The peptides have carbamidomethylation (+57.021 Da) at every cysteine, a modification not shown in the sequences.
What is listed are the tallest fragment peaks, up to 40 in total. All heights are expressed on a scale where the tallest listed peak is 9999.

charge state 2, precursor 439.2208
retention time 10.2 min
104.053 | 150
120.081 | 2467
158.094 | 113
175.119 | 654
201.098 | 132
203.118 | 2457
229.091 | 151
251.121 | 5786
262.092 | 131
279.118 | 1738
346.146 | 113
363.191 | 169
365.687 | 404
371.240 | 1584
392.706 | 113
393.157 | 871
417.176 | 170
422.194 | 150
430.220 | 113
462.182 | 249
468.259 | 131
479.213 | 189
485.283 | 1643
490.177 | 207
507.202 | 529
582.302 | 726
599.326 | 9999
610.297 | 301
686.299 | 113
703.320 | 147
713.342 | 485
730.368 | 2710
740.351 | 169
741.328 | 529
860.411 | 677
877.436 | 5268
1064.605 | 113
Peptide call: FMNNPVR
Confidence: 99%
Modified residues: none | Matched intensity: 87% | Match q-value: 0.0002 | Precursor neutral mass: 876.427 Da
Assigned peaks:
104.05	imm(M)
120.08	imm(F)
158.09	y1-17
175.12	y1
201.10	internal NN-28
229.09	internal NN
251.12	a2
279.12	b2
365.69	y6^2+
371.24	y3
393.16	b3
430.22	p-18^2+
468.26	y4-17
485.28	y4
490.18	b4-17
507.20	b4
582.30	y5-17
599.33	y5
686.30	b6-17
703.32	b6
713.34	y6-17
730.37	y6
877.44	p

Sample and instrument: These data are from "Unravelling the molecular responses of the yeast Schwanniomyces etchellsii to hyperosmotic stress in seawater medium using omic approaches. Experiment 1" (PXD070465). The digesting enzyme was trypsin. Measurements were performed with TripleTOF 6600+ as the instrument.